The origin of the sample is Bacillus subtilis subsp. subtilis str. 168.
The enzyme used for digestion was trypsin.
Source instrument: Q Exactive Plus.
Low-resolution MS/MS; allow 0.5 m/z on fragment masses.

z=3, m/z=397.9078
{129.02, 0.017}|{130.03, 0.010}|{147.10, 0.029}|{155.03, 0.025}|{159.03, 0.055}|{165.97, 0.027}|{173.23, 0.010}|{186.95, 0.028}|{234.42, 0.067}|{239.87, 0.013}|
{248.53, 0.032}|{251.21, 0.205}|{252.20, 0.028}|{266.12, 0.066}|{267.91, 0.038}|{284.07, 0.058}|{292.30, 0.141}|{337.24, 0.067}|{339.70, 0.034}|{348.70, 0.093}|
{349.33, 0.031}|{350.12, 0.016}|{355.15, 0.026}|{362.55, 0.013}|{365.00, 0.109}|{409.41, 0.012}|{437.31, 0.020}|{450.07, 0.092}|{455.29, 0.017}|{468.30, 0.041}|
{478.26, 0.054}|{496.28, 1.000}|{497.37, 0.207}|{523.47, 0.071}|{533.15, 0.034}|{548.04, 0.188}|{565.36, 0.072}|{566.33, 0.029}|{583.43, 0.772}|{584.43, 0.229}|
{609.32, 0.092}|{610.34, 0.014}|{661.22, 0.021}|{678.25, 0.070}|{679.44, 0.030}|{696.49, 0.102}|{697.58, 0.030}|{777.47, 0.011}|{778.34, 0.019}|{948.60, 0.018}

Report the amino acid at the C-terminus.
It is lysine (K).

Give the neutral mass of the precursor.
1190.702 Da, from (m/z − 1.00728) × 3.

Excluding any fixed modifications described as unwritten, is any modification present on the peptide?
None to report.

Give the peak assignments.
147.10: y1+ +K
284.07: y2+ +H
583.43: y5+ +SVI
292.30: y5++
548.04: y10++
155.03: b2+ +PG
609.32: b6+
523.47: b10++
266.12: y2-H2O+
565.36: y5-H2O+
365.00: b4-H2O+
355.15: a4+
348.70: y6++ or b7++
496.28: y4+ or b5+
696.49: y6+ or b7+
584.43: y5+ M+1
610.34: b6+ M+1

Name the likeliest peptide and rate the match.
PGIDILSVIHK, probability 99%

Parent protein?
Ribonuclease R (rnr, O32231), residues 208 to 218.

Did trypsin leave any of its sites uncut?
No, none.

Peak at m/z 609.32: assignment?
Ion: b6+. m/z: 609.32. Corresponds to the first 6 residues (PGIDIL), charge 1+.